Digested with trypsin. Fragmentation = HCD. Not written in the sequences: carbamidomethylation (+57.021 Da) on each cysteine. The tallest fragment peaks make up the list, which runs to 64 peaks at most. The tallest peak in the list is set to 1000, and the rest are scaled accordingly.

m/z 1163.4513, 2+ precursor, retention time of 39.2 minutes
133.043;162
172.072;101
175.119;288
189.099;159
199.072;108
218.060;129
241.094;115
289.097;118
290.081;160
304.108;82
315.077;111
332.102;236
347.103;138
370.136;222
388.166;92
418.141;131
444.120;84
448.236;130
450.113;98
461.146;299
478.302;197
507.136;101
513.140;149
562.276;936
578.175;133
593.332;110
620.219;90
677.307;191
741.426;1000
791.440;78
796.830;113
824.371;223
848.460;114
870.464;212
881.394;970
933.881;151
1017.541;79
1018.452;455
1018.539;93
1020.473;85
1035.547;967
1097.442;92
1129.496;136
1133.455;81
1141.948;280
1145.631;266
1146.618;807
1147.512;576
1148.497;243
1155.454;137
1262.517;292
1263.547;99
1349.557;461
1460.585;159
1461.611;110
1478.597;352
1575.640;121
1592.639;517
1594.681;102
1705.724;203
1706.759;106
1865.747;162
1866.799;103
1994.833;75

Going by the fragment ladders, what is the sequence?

Precursor neutral mass is 2324.888 Da (m/z 1163.4513, charge state 2+).

y series from the C-terminal end, starting value H2O + H+ (19.018):
y1 175.119: +156.101 = R
y3 448.236: +273.117 = a gap consistent with C(+57.02) + L/I, or S + W
y4 562.276: +114.040 = N
y5 677.307: +115.031 = D
y6 824.371: +147.064 = F
y7 881.394: +57.023 = G
y8 1018.452: +137.058 = H
y10 1262.517: +244.065 = a gap consistent with D + E
y11 1349.557: +87.040 = S
y12 1478.597: +129.040 = E
y13 1592.639: +114.042 = N
y14 1705.724: +113.085 = L/I
y15 1865.747: +160.023 = C(+57.02)
Delta mass, final y ion to intact peptide (MH+): 460.15 = a gap that this step does not resolve

b ladder as read from the N-terminus, with a proton (1.007) as the base:
b2 172.072: +171.065 = a gap consistent with G + N
b3 332.102: +160.030 = C(+57.02)
b4 461.146: +129.044 = E

These singly charged ions give only part of the sequence: <171.065>CECLNES<244.065>HGFDN<273.117>R. L = Leu or Ile.

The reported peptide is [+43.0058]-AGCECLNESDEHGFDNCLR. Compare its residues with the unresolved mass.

171.065 Da is [+43.0058]-AG, whose residues add up to 171.064.
244.065 Da is DE, whose residues add up to 244.070.
273.117 Da is C[+57.0215]L, whose residues add up to 273.115.
Calculated mass 2324.884 Da; observed 2324.888 Da.

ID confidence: confident
Peak labels:
881.394	y7
562.276	y4
1592.639	y13
1349.557	y11
1018.452	y8
1478.597	y12
461.146	b4
1262.517	y10
175.119	y1
332.102	b3
824.371	y6
1705.724	y14
677.307	y5
133.043	imm. C(cam)
1865.747	y15
290.081	int. CE
1460.585	y12-H2O
347.103	int. GCE
1129.496	y9-H2O
448.236	y3
218.060	int. GC
796.830	y13++
507.136	int. GCEC
172.072	b2
450.113	int. CEC
388.166	int. CLN
304.108	a3